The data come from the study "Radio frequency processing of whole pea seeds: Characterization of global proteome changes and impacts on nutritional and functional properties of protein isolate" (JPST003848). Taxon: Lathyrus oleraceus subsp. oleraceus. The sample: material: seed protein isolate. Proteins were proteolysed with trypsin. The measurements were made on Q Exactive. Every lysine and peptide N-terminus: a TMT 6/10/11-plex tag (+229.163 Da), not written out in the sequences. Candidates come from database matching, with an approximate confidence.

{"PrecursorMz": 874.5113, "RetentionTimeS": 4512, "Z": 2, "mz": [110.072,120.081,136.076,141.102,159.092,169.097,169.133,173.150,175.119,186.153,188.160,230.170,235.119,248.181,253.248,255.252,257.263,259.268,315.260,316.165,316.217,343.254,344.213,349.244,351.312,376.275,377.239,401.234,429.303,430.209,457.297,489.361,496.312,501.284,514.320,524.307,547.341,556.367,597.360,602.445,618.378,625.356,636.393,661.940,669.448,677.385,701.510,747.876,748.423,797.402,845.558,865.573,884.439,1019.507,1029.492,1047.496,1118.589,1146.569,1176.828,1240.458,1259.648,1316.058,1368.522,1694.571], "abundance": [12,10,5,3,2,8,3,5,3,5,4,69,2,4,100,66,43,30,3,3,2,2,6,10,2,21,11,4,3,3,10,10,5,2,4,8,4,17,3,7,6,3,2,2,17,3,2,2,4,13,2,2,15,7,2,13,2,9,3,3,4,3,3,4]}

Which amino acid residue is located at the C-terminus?
Lysine [K].

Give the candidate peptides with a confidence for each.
{"FFTGDSYVILK": "90%"}

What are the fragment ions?
230.170 (intact tag), 376.275 (y1), 884.439 (b6), 1047.496 (b7), 797.402 (b5), 377.239 (b1), 120.081 (F immonium), 349.244 (a1), 489.361 (y2), 1146.569 (b8), 524.307 (b2), 1019.507 (a7), 602.445 (y3), 136.076 (Y immonium), 496.312 (a2), 1259.648 (b9), 597.360 (a3), 677.385 (y10-18^2), 625.356 (b3), 1029.492 (b7-18), 701.510 (y4)